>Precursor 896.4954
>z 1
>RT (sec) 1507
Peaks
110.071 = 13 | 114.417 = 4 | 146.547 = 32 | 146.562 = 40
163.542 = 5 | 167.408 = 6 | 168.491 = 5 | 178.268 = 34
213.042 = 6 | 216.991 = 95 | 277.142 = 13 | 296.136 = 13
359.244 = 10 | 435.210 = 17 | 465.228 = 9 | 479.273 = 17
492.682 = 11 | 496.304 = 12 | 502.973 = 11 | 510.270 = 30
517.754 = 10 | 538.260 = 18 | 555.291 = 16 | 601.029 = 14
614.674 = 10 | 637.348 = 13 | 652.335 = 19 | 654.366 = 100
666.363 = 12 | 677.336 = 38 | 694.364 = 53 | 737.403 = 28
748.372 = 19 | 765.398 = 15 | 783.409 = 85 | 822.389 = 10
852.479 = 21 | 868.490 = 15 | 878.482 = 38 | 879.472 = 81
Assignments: 359.244 y3; 496.304 y4; 654.366 y6; 783.409 y7; 538.260 b5; 694.364 b6; 765.398 b7; 479.273 y4-NH3; 637.348 y6-NH3; 677.336 b6-NH3; 748.372 b7-NH3; 510.270 a5; 666.363 a6; 737.403 a7; 878.482 prec-H2O; 879.472 prec-NH3; 296.136 int(TGH); 110.071 imm H
Putative IDs:
  LETGHRAL [0.99]
Theoretical neutral mass: 895.4876 Da | Error: +0.6 ppm | Bond coverage: 6 of 7 | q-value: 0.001 | Species: Homo sapiens | Neutral mass: 895.488 Da | Residues the ladder does not order: T3-G4

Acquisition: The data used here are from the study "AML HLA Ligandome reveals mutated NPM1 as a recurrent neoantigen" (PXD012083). The sample analysed here came from Homo sapiens. Sample conditions: clinical group: acute myeloid leukemia; extract: HLA-bound peptides (immunoprecipitation). Data were acquired on peptides that had not been treated with a protease. Fragmentation type: HCD.